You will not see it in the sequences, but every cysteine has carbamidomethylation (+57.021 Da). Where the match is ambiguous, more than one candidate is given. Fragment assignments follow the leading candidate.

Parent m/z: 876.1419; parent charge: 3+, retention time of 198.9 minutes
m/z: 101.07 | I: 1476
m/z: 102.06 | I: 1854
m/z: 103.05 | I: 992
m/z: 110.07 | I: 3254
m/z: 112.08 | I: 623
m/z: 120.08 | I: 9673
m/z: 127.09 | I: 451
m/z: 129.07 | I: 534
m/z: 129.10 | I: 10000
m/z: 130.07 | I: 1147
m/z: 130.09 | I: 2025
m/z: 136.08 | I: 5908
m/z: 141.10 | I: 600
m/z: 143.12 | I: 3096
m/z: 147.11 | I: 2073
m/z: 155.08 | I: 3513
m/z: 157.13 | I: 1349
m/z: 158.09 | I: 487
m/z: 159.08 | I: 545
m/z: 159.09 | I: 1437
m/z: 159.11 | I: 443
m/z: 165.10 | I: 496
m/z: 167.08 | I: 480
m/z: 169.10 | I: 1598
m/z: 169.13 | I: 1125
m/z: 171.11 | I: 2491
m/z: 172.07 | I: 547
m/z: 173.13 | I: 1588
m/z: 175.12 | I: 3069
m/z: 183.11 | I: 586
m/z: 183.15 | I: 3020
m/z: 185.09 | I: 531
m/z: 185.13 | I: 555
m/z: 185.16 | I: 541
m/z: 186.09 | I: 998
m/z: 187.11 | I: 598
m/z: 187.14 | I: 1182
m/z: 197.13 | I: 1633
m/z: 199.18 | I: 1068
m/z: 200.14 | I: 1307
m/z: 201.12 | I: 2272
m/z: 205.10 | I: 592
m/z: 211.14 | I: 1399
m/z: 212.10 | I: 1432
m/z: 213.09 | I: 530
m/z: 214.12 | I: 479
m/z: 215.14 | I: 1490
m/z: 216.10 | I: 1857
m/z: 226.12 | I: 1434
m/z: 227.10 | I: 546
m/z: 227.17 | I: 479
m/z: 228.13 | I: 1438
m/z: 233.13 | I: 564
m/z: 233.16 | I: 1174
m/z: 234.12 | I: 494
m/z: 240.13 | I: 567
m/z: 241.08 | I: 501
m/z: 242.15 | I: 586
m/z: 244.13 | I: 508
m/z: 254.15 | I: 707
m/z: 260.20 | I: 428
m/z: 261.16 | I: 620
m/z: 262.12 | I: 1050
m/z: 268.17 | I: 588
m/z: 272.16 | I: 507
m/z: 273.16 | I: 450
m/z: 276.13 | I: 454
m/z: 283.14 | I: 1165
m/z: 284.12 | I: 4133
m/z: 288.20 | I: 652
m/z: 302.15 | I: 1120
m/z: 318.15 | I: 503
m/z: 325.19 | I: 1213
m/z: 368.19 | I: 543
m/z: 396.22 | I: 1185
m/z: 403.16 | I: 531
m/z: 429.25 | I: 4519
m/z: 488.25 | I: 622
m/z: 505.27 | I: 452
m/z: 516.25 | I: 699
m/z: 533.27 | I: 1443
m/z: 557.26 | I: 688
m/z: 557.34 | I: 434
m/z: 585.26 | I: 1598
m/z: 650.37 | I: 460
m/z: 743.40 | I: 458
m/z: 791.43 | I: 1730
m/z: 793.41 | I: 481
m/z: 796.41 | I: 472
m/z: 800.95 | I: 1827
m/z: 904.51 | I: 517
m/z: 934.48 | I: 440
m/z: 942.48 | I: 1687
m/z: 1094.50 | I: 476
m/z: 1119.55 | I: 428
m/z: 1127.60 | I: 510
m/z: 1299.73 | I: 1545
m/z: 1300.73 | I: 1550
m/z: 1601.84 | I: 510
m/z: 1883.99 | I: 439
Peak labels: imm E 102.06, imm F 120.08, y1-H2O 129.10, y1-NH3 130.09, imm Y 136.08, a2 143.12, y1 147.11, b2 171.11, y2-NH3 244.13, b3-H2O 254.15, y2 261.16, int IPG 268.17, b3 272.16, int PAN 283.14, int PGE 284.12, int PGF 302.15, int PLN 325.19, b4-H2O 368.19, y7^2+ 396.22, y4 429.25, b5-NH3 516.25, b5 533.27, y5 557.34, int PGEPGF 585.26, y12^2+ 650.37, b7 743.40, y7 791.43, y15^2+ 800.95, y8 904.51, y12 1299.73, y12 13C 1300.73, y18 1883.99
Best match: GITNFPIPGEPGFPLNAIYAKPANK
Chance of being right: 99%
Modifications: none | Explained intensity: 50% | From protein: Actin-related protein 2/3 complex subunit 3 (ARPC3, O15145) | Measured neutral mass: 2625.404 Da | Order taken from the database: G1-I2, N4-F5, P6-I7, P8-E10, P11-F13, P14-A17, Y19-A20, P22-A23

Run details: Source species: Homo sapiens. Sample conditions: material: peripheral blood mononuclear cells; treatment: untreated control; extract: nuclear proteins; method: Q Exactive LC-MS/MS. Fragmentation mode: HCD.